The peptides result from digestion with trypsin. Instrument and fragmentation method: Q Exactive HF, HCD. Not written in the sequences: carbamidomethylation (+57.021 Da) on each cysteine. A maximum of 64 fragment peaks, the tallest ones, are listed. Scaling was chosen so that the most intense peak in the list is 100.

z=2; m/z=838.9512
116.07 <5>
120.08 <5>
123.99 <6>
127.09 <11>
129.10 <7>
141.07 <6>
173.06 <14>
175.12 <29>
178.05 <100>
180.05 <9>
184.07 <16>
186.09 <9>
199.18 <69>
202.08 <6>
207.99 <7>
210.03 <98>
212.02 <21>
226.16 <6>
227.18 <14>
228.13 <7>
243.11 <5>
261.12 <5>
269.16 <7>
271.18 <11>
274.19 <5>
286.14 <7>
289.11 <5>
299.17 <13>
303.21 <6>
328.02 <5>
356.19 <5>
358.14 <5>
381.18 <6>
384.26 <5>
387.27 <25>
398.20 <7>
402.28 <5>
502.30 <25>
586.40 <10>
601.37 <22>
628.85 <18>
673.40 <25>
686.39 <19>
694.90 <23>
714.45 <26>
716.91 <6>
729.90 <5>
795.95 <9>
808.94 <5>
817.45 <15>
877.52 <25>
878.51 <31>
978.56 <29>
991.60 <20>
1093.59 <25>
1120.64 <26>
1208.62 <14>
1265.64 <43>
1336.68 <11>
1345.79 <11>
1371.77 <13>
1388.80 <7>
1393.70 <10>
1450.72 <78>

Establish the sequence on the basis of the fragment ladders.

Precursor: m/z 838.9512; charge: 2+; neutral mass: 1675.888 Da.

Series: y; read from: C-terminus; start: water plus a proton (19.018):
y1 175.12: +156.10 = R
y2 274.19: +99.07 = V
y3 387.27: +113.08 = L/I
y4 502.30: +115.03 = D
y5 601.37: +99.07 = V
y6 714.45: +113.08 = L/I
y7 877.52: +163.07 = Y
y8 978.56: +101.04 = T
y9 1093.59: +115.03 = D
y10 1208.62: +115.03 = D
y11 1265.64: +57.02 = G
y12 1336.68: +71.04 = A
y13 1393.70: +57.02 = G
y14 1450.72: +57.02 = G
Interval from the last y ion to the full peptide (MH+): 226.18 = a mass that would fit L/I + L/I

Together the steps give [226.18]GGAGDDTYLVDLVR, with each open stretch written as its mass. Any L could be I.

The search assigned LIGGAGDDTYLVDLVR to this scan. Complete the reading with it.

- LI: calculated 226.168, observed 226.18
Its calculated mass is 1675.878 Da, and the precursor gives 1675.888.

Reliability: 0.99
Ion assignments:
y1	175.12
y2	274.19
y3	387.27
y4	502.30
y5	601.37
y6	714.45
y7	877.52
y8	978.56
y9	1093.59
y10	1208.62
y11	1265.64
y12	1336.68
y13	1393.70
y14	1450.72
b2	227.18
a2	199.18
internal GD	173.06
internal GGA	186.09
internal IGG	228.13
internal GGAG	243.11
internal IGGA	299.17